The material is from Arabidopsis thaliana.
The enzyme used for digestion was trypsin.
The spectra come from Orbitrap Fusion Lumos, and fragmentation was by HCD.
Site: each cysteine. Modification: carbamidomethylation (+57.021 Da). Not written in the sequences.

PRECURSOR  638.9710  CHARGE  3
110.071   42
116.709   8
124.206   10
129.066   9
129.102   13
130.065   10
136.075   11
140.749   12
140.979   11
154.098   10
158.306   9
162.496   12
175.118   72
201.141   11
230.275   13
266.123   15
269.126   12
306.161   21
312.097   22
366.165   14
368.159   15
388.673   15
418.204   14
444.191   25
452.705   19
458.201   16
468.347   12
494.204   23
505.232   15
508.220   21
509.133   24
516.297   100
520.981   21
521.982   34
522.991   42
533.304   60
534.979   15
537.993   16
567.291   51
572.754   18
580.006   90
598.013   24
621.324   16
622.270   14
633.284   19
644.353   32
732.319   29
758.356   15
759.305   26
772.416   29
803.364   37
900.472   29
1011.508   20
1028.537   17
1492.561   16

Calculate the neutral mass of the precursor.
The m/z less the proton mass (1.00728), all multiplied by 3, is 1913.891 Da.

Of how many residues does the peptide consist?
15 residues in total.

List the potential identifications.
(ac)-ADHQQHQQQQQPIMR (firm)

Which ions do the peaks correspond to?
[(110.071, "imm H"), (175.118, "y1"), (306.161, "y2"), (444.191, "b7++"), (494.204, "b4"), (508.220, "b8++"), (516.297, "y4"), (633.284, "precursor-NH3+++"), (644.353, "y5"), (759.305, "b6"), (772.416, "y6"), (900.472, "y7"), (1011.508, "y8-NH3"), (1028.537, "y8")]

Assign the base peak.
m/z 516.297 corresponds to y4, i.e. the last 4 residues (PIMR), charge 1+.

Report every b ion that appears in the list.
b4, b6, b7 and b8.

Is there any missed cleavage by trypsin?
Zero missed sites.